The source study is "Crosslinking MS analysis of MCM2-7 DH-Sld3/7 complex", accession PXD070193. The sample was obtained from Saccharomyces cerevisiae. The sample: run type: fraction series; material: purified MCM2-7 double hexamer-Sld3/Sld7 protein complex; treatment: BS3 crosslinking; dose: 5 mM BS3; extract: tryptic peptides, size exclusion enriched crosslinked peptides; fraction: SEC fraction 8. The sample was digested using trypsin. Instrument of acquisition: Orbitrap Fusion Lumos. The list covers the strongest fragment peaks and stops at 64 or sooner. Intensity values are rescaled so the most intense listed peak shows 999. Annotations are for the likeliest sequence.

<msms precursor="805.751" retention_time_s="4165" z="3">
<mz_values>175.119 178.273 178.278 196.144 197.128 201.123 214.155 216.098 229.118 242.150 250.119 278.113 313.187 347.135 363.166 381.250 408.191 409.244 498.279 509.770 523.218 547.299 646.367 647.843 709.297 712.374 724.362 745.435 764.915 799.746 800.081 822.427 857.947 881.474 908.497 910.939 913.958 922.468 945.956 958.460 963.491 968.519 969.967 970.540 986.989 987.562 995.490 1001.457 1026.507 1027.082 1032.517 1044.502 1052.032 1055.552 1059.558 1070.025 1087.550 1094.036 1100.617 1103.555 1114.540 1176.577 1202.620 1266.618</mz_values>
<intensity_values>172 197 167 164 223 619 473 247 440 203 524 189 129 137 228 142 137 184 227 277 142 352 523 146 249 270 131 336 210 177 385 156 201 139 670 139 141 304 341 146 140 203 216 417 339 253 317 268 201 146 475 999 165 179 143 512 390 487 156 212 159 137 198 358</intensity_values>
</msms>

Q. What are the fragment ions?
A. 408.191 = y3 +NM(ox)K; 523.218 = y4 +D; 709.297 = y5 +W; 1032.517 = y8 +PLL; 1103.555 = y9 +A; 1266.618 = y10 +Y; 945.956 = y16²⁺; 995.490 = y17²⁺ +V; 1052.032 = y18²⁺ +I; 1087.550 = y19²⁺ +A; 242.150 = b2 +QI; 313.187 = b3 +A; 968.519 = y8-CH4SO; 1202.620 = y10-CH4SO; 913.958 = y16-CH4SO²⁺; 963.491 = y17-CH4SO²⁺; 1055.552 = y19-CH4SO²⁺; 409.244 = b4-NH3; 881.474 = b9-H2O; 509.770 = b10-H2O²⁺; 647.843 = b12-H2O²⁺; 214.155 = a2; 799.746 = p-H2O³⁺; 800.081 = p-NH3³⁺

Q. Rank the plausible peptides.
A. QIAIVASTDHIYAPLLWDNM(ox)K
Confidence: 0.99

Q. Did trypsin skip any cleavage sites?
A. No site was missed.

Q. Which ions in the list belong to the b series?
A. b2 and b3.